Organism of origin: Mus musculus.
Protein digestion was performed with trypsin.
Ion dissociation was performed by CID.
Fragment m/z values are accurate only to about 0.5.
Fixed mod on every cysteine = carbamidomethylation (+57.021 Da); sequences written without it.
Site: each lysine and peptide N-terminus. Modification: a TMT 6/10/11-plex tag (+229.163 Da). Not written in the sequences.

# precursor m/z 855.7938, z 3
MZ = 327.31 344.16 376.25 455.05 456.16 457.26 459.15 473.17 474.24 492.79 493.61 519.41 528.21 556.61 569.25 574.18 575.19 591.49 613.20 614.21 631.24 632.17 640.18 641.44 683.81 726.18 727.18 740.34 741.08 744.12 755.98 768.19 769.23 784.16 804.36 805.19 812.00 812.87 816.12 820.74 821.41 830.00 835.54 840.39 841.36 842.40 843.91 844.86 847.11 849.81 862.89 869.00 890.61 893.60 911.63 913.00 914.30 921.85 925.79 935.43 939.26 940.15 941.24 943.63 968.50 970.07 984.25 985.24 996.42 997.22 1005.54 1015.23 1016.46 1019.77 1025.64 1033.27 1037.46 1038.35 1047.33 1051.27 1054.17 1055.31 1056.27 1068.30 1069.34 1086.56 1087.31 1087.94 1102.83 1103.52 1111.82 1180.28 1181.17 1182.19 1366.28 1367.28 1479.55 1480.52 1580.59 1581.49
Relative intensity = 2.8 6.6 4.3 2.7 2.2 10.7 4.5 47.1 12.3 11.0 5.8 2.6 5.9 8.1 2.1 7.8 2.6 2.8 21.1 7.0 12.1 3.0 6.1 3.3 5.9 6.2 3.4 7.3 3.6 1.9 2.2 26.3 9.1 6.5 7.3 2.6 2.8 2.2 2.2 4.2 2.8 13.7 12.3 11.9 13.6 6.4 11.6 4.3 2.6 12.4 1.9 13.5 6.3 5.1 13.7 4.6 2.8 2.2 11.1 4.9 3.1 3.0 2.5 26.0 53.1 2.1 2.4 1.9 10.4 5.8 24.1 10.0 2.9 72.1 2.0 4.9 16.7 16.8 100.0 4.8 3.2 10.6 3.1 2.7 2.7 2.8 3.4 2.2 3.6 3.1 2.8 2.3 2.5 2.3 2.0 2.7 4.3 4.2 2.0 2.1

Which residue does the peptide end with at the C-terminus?
Lysine (K)

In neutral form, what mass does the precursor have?
Mass (neutral) 2564.360 Da, computed as (m/z − 1.00728) × 3.

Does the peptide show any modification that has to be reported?
No reportable modification.

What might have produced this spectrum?
NPQAQPGEEWLQVDLGTPK (99%)

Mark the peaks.
344.16 (b1) | 376.25 (y1) | 473.17 (y2) | 474.24 (y2 13C) | 569.25 (b3) | 574.18 (y3) | 575.19 (y3 13C) | 613.20 (y4-H2O) | 631.24 (y4) | 632.17 (y4 13C) | 640.18 (b4) | 768.19 (b5) | 769.23 (b5 13C) | 841.36 (y6-H2O) | 849.81 (p-H2O+++) | 911.63 (b14++) | 996.42 (b16++) | 1038.35 (b17-H2O++ or b17-NH3++) | 1047.33 (b17++) | 1051.27 (b8) | 1086.56 (y8) | 1479.55 (b11) | 1480.52 (b11 13C)